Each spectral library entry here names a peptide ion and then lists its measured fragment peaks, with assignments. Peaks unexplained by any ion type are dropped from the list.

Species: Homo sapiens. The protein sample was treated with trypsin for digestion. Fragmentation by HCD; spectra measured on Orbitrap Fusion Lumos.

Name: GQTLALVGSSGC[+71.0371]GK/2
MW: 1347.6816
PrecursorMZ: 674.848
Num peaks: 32
129.102 22 y1-H2O
130.086 8 y1-NH3
147.112 18 y1
158.092 6 a2
169.060 14 b2-NH3
185.128 8 internal LA
186.087 32 b2
187.143 18 internal TL-CO
197.128 6 internal TL-H2O
204.134 11 y2
215.138 21 internal TL
268.164 8 internal TLA-H2O
269.124 29 b3-H2O
270.108 6 b3-NH3
286.176 10 internal TLA
287.135 31 b3
378.180 12 y3
382.209 14 b4-H2O
400.220 5 b4
435.201 16 y4
453.244 9 b5-H2O
471.257 8 b5
522.234 20 y5
566.329 6 b6-H2O
584.345 6 b6
609.267 21 y6
666.287 100 y7
765.355 67 y8
878.439 69 y9
949.475 74 y10
1062.554 21 y11
1163.604 23 y12
Estimated probability: 90%